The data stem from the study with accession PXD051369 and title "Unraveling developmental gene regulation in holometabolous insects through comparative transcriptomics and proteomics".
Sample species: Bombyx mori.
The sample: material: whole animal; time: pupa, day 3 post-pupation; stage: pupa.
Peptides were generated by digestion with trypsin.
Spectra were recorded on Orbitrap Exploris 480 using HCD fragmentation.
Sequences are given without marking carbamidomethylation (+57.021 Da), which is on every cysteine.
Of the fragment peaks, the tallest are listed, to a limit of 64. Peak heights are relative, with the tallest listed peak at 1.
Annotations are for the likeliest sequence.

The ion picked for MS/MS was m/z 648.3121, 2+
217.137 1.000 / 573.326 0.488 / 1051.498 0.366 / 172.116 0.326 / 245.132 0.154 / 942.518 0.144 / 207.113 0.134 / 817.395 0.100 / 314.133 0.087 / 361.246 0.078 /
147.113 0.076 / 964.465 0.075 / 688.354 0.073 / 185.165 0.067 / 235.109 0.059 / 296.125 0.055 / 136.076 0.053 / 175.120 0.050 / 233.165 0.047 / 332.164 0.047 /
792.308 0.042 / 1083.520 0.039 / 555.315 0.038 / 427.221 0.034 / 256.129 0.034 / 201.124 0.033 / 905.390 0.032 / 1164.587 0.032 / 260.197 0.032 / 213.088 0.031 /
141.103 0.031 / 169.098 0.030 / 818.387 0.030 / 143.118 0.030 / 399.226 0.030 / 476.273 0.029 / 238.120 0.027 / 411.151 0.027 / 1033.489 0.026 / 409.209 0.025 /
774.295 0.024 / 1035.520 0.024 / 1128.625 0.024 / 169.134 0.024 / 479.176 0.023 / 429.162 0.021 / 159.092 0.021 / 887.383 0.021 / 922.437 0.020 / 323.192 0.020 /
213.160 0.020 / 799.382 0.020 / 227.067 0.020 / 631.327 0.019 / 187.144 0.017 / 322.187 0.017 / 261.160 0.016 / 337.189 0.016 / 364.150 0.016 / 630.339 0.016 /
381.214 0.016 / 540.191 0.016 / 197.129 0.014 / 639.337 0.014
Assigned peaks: a2 at 217.14, y5 at 573.33, y9 at 1051.50, b2 at 245.13, int(SF-CO) at 207.11, y7 at 817.40, int(PDT) at 314.13, y3 at 361.25, y1 at 147.11, y8 at 964.47, y6 at 688.35, int(SF) at 235.11, int(PDT-H2O) at 296.13, b3 at 332.16, y5-H2O at 555.32, int(PDTI) at 427.22, int(IS) at 201.12, y10 at 1164.59, y2 at 260.20, int(DP) at 213.09, y4 at 476.27, y9-H2O at 1033.49, int(SFED) at 479.18, int(DPDT) at 429.16, y7-H2O at 799.38, int(SFE) at 364.15
Sequences that fit: {"MISFEDPDTIK": 0.99}
PTMs: none | Chemical formula: C57H90N12O20S | Precursor error: -1.4 ppm | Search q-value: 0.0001 | Protein's organism: Bombyx mori | Neutral mass: 1294.610 Da